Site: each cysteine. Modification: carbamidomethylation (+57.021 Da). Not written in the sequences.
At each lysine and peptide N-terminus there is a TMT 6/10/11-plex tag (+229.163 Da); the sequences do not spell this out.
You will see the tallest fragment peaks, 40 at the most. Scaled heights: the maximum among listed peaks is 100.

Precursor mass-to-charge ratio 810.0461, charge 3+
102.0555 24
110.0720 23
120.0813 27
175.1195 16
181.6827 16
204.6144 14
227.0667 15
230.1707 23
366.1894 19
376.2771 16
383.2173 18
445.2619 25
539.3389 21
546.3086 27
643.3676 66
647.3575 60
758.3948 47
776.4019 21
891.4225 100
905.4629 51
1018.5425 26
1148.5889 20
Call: SQTTEDCTEELFDFLHAR
Reliability: 0.99
Mods: only the fixed ones; Chemical formula: C101[13C]4H159N26[15N]O37S; Error: -2.1 ppm; Explained intensity: 85%; Cleavages seen: 11 of 17; From protein: Cytochrome b-c1 complex subunit 6 (uqcrh, Q3B750); Location: 60-77; Organism: Danio rerio; Precursor neutral mass: 2427.116 Da
Annotated peaks:
* 102.0555 = Imm-E
* 110.0720 = Imm-H
* 120.0813 = Imm-F
* 175.1195 = y(1)
* 230.1707 = intact tag
* 366.1894 = y(3)-NH3
* 383.2173 = y(3)
* 445.2619 = b(2)
* 546.3086 = b(3)
* 643.3676 = y(5)
* 647.3575 = b(4)
* 758.3948 = y(6)
* 776.4019 = b(5)
* 891.4225 = b(6)
* 905.4629 = y(7)
* 1018.5425 = y(8)

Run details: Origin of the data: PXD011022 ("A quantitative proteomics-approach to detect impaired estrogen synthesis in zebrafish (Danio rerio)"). The sample is from Danio rerio. Zebrafish were exposed for 21 days to the aromatase inhibitor fadrozole at 0, 0.1, 1 and 10 µg/L in a fish short-term reproduction assay to link aromatase inhibition with reproductive effects. Liver and gonad proteomes of each sex were quantified by TMT-6plex, with the dose groups and replicates pooled into one multiplexed run per tissue. Conditions of this sample: material: liver; time: 21 days exposure. The digest was prepared with trypsin. Spectra were acquired on Q Exactive.